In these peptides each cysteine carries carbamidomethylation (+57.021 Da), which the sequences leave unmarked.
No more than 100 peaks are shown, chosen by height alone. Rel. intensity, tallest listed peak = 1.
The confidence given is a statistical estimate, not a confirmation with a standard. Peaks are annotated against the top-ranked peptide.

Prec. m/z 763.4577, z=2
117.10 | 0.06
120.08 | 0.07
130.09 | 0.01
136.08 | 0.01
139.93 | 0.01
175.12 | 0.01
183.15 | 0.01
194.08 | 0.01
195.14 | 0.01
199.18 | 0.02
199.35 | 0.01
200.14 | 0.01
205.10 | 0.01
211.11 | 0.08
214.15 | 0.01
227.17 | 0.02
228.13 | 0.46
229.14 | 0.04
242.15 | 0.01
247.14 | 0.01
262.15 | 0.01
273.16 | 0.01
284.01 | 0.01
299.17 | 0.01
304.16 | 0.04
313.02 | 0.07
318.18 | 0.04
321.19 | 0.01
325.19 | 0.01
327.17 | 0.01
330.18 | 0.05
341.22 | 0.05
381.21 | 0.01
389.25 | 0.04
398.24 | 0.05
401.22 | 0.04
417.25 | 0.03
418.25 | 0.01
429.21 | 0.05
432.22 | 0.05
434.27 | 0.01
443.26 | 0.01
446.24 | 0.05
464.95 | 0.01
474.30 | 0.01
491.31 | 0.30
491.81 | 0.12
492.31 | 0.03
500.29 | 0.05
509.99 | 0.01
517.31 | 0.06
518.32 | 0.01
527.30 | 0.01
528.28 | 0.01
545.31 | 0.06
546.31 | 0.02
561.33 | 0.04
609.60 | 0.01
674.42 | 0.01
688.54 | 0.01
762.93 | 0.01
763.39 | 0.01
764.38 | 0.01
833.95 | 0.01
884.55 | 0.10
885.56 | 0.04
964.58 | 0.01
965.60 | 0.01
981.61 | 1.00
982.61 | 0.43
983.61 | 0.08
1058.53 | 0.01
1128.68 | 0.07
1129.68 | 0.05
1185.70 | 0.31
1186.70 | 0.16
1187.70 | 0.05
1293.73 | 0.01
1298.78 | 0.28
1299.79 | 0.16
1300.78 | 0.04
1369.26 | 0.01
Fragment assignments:
imm F 120.08
y1 175.12
int LL-CO 199.18
a2 200.14
int GF 205.10
b2-NH3 211.11
int QI-CO 214.15
int LL 227.17
b2 228.13
b2+i 229.14
int QI 242.15
y2 262.15
int QIG 299.17
int IGF 318.18
b3 341.22
b4-NH3 381.21
b4 398.24
int QIGF 446.24
y4 474.30
y9^2 491.31
y9^2+i 491.81
y9^2+2i 492.31
a5 517.31
a5+i 518.32
b5-H2O 527.30
b5-NH3 528.28
b5 545.31
b5+i 546.31
y5 561.33
y6 674.42
y8 884.55
y8+i 885.56
y9-NH3 964.58
y9 981.61
y9+i 982.61
y9+2i 983.61
y10 1128.68
y10+i 1129.68
y11 1185.70
y11+i 1186.70
y11+2i 1187.70
y12 1298.78
y12+i 1299.79
Ranked matches:
  VQIGFPPLLSIVSR [0.99]
PTMs: none
Intensity explained: 85%
Backbone bonds with an ion: 10 of 13
Taxon: Homo sapiens
Neutral mass: 1524.901 Da
Residues the ladder does not order: V1-Q2, P7-L8, I11-V12

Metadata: Source organism: Homo sapiens. Fragmentation = HCD.